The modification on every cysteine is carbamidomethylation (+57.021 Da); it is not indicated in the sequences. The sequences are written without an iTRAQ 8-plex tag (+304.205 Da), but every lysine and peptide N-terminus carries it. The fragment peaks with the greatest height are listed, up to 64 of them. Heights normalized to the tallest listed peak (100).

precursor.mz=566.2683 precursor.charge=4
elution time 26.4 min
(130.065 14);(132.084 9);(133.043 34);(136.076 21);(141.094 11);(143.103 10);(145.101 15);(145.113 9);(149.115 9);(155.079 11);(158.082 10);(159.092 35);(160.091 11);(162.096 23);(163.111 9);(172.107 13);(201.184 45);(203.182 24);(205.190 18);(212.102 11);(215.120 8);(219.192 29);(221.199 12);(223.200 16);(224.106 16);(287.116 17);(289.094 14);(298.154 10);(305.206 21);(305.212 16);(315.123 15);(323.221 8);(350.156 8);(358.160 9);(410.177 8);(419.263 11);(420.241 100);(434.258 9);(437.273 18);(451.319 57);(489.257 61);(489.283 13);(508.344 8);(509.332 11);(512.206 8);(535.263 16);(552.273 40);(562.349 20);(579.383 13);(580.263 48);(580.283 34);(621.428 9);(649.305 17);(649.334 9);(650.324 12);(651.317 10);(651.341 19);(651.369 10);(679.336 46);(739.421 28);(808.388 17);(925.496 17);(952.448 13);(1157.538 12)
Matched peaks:
- 451.319: y1 +K
- 579.383: y2 +Q
- 739.421: y3 +C
- 925.496: y4 +W
- 420.241: b1 +D
- 580.263: b2 +C
- 679.336: b3 +V
- 808.388: b4 +E
- 952.448: b6 +SG
- 562.349: y2-NH3
- 552.273: a2
- 651.341: a3
- 133.043: C(cam) immonium
- 159.092: W immonium
Putative peptide: DCVESGPGCAWCQK, probability 99%
Modified residues: only the fixed ones | Formula: C80[13C]14H148N26[15N]2O30S3 | Calculated monoisotopic mass: 2261.0489 Da | Precursor error: -2.1 ppm | Intensity explained: 40% | Backbone bonds with an ion: 9 of 13 | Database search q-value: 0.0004 | Order not fixed by the main ion series: S5-G6, P7-A10

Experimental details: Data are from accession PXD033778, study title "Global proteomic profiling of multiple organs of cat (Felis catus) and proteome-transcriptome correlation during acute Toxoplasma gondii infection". Sample source (organism): Felis catus. Recorded for this sample: time: 7 days post-infection. The digesting enzyme was trypsin. The measurements were made on TripleTOF 5600.